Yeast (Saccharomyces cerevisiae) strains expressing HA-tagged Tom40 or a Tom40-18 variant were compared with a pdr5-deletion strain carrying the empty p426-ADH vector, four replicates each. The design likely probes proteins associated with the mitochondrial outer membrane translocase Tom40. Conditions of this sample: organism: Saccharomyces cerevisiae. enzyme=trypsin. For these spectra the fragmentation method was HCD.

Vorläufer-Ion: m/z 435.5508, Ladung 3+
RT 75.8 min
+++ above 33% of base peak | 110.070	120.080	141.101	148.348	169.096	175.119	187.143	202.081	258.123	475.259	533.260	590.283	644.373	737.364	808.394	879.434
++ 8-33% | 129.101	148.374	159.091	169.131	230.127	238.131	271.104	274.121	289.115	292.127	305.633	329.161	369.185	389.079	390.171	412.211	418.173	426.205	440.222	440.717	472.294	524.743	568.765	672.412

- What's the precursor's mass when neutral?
  1303.631 Da, found by subtracting 1.00728 from the m/z and multiplying the difference by 3.

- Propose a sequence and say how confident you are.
  APAWAAFDGKDR (prob. 0.99)

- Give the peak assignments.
  175.119 y1, 475.259 y4, 238.131 y4^2+, 590.283 y5, 737.364 y6, 369.185 y6^2+, 808.394 y7, 879.434 y8, 440.222 y8^2+, 533.260 y9^2+, 169.096 b2, 426.205 b4, 524.743 y9-NH3^2+, 141.101 a2, 230.127 int AW-CO, 258.123 int AW, 329.161 int AWA, 120.080 immonium F, 159.091 immonium W

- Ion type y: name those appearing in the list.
  y1, y4, y5, y6, y7, y8 and y9.